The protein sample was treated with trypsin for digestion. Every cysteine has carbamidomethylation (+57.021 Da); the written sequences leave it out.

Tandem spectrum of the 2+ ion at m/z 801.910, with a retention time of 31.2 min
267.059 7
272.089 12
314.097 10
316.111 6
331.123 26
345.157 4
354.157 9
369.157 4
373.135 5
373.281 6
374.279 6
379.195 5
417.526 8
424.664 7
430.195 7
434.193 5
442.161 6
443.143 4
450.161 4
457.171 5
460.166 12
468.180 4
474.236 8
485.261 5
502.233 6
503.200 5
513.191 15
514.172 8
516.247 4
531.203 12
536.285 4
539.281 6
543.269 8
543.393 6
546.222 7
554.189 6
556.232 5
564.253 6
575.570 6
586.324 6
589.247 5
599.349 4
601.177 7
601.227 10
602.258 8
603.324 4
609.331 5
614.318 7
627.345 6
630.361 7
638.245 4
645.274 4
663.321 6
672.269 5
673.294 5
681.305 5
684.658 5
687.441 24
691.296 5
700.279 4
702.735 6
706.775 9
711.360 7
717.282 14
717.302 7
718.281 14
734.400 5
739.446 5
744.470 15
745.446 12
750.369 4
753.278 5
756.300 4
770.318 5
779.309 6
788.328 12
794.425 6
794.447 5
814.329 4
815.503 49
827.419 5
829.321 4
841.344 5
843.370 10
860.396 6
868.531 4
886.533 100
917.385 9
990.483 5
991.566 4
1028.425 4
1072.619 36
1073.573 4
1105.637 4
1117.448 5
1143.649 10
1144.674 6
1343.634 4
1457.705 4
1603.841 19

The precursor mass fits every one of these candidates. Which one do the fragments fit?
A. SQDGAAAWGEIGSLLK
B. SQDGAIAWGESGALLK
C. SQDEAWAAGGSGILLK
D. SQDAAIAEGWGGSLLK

Chosen: C (SQDEAWAAGGSGILLK).

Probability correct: 99%
Fragment matches: 314.097 b3-17 | 331.123 b3 | 373.135 int QDE | 373.281 y3 | 442.161 b4-18 | 443.143 b4-17 | 460.166 b4 | 513.191 b5-18 | 514.172 b5-17 | 531.203 b5 | 543.393 y5 | 687.441 y7 | 717.282 b6 | 744.470 y8 | 770.318 b7-18 | 788.328 b7 | 815.503 y9 | 841.344 b8-18 | 868.531 y10-18 | 886.533 y10 | 1072.619 y11 | 1117.448 b12 | 1143.649 y12 | 1343.634 b14